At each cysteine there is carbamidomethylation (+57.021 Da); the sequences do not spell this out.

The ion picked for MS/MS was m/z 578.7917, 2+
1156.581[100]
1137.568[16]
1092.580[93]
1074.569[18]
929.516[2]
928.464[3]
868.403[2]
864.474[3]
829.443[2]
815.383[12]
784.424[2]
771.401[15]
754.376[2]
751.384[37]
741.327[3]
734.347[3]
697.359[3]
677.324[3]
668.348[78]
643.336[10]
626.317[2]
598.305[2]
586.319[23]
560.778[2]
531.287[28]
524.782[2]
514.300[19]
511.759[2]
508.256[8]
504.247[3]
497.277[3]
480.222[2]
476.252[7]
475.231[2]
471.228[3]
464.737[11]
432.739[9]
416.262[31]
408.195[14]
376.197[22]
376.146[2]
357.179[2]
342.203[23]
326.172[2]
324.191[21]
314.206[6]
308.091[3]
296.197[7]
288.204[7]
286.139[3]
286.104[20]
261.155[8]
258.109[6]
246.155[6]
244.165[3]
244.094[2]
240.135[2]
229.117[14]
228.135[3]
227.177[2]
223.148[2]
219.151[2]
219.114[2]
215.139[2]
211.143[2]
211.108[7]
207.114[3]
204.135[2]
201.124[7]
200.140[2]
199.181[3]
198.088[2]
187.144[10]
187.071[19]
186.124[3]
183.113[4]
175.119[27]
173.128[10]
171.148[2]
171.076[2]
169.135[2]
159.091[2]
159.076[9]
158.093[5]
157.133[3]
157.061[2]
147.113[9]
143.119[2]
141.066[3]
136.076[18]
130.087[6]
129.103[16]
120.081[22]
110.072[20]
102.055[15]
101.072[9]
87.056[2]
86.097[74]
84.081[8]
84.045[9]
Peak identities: 175.119: y1, 246.155: y2, 416.262: y4, 531.287: y5, 668.348: y6, 815.383: y7, 408.195: y7^2+, 928.464: y8, 464.737: y8^2+, 508.256: y9^2+, 229.117: b2, 342.203: b3, 741.327: b6, 158.093: y1-NH3, 751.384: y7-CH4SO, 376.197: y7-CH4SO^2+, 864.474: y8-CH4SO, 432.739: y8-CH4SO^2+, 476.252: y9-CH4SO^2+, 211.108: b2-H2O, 324.191: b3-H2O, 471.228: b4-H2O, 677.324: b6-CH4SO, 734.347: b7-CH4SO, 201.124: a2, 314.206: a3, 1156.581: parent, 286.139: internal DGL, 357.179: internal DGLA, 86.097: imm(L/I), 110.072: imm(H)
Leading candidate: [Formyl]-ISLM[Oxidation]HDGLAR
Confidence: 85%
Mods: formylation on the N-terminus and oxidation on M4
Molecular formula: C48H81N15O16S
Error: -1.6 ppm
Intensity explained: 54%
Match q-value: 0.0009
Protein match: 40S ribosomal protein S12 (SMACR_02194, A0A8S8ZUY9)
Taxon: Sordaria macrospora

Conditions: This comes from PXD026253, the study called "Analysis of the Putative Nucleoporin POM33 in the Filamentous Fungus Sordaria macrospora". Species of origin: Sordaria macrospora. Conditions of this sample: material: mycelium; medium: biomalt maize medium (BMM), liquid; time: 3 days growth; extract: anti-TagRFP-T pulldown, in-gel tryptic digest. The digestion used trypsin. MS/MS acquired on Q Exactive HF. The software merged each recognised isotope cluster into one peak at charge 1.